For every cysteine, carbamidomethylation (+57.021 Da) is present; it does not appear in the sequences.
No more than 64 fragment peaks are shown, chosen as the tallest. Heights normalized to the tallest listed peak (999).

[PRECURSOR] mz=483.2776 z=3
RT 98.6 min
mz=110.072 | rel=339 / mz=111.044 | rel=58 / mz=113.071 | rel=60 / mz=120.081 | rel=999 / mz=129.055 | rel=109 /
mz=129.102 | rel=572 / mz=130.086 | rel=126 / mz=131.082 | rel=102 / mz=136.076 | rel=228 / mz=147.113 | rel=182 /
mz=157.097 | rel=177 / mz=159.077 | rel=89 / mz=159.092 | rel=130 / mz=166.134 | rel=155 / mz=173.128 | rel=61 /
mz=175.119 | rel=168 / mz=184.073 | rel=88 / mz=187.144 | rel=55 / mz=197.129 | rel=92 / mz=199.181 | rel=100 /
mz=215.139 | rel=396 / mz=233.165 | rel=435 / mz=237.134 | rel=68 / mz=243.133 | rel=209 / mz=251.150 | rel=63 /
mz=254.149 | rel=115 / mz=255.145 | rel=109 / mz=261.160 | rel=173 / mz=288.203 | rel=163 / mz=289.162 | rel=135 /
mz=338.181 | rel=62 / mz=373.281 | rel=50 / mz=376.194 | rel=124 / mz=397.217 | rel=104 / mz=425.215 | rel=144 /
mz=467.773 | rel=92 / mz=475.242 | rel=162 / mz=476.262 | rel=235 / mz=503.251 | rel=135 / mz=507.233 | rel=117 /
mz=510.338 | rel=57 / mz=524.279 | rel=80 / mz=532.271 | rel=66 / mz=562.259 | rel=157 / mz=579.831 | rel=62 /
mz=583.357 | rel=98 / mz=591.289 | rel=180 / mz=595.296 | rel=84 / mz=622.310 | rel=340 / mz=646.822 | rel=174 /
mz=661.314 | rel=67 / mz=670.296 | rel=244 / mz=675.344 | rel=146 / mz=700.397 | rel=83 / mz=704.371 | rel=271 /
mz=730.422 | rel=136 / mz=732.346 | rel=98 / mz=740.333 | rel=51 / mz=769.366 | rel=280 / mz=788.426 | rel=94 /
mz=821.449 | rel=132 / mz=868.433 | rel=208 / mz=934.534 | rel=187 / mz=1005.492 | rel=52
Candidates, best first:
#1 GTIEIIN[Ammonia-loss]DVHLIK - moderate
Precursor neutral mass: 1446.811 Da
Peak assignments: [(129.102, "y1-H2O"), (110.072, "imm. H"), (934.534, "y8"), (147.113, "y1"), (821.449, "y7"), (130.086, "y1-NH3"), (254.149, "b3-H2O"), (131.082, "a2"), (467.773, "y8++"), (159.077, "b2"), (579.831, "y10-H2O++"), (510.338, "y4"), (187.144, "y3++"), (373.281, "y3")]

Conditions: Taxonomy: Nematostella vectensis. The protease here was trypsin. MS instrument: Q Exactive | fragmentation: HCD.